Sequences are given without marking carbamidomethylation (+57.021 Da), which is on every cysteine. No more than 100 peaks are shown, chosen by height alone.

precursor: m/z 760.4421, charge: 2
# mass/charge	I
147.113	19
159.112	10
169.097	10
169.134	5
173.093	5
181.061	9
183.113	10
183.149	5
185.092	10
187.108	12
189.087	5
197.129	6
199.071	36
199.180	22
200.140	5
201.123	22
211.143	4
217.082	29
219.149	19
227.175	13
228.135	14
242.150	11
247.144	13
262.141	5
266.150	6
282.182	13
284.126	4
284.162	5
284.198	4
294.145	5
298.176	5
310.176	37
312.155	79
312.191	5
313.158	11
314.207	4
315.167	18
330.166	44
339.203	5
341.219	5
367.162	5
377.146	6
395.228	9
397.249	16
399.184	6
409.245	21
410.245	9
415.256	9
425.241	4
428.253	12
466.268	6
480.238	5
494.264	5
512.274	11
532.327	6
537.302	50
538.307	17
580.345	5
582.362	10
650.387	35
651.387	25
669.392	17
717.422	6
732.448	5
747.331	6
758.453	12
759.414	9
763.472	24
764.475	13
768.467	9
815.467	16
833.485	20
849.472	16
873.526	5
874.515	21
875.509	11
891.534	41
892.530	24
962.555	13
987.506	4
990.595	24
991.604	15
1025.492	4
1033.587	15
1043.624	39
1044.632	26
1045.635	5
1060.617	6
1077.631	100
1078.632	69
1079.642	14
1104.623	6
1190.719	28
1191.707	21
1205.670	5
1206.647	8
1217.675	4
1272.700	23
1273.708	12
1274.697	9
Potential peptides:
1) ESLISVQLLGAVYK, firm, 99%
PTMs: none; Elemental formula: C70H118N16O21; Protein: Soluble ligand binding domain-containing protein (B9G79_03000, A0A1Z3N551); Protein positions: 51-64; Measured neutral mass: 1518.870 Da; Residues whose order the peaks leave open: E1-S2, G10-A11
Marked peaks: [(147.113, "y1"), (159.112, "internal-SV-CO"), (169.097, "internal-SV-H2O"), (183.113, "internal-SL-H2O"), (187.108, "internal-SV"), (189.087, "a2"), (199.071, "b2-H2O"), (199.180, "internal-LI-CO"), (200.140, "internal-VQ-CO"), (201.123, "internal-SL"), (217.082, "b2"), (227.175, "internal-LI"), (228.135, "internal-VQ"), (242.150, "internal-QL"), (284.198, "internal-LLG"), (310.176, "y2"), (312.155, "b3-H2O"), (313.158, "b3-H2O iso1"), (314.207, "internal-SLI"), (315.167, "internal-SVQ"), (330.166, "b3"), (341.219, "internal-VQL"), (409.245, "y3"), (410.245, "y3 iso1"), (425.241, "b4-H2O"), (428.253, "internal-ISVQ"), (512.274, "b5-H2O"), (537.302, "y5"), (538.307, "y5 iso1"), (650.387, "y6"), (651.387, "y6 iso1"), (763.472, "y7"), (764.475, "y7 iso1"), (891.534, "y8"), (892.530, "y8 iso1"), (990.595, "y9"), (991.604, "y9 iso1"), (1077.631, "y10"), (1078.632, "y10 iso1"), (1079.642, "y10 iso2"), (1190.719, "y11")]

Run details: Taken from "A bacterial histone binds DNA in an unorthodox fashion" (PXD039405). Conditions of this sample: organism: Bdellovibrio bacteriovorus; material: cells; extract: whole cell extract; method: Q Exactive, HCD, 120 min gradient. Cleavage enzyme: trypsin. Fragmented using HCD.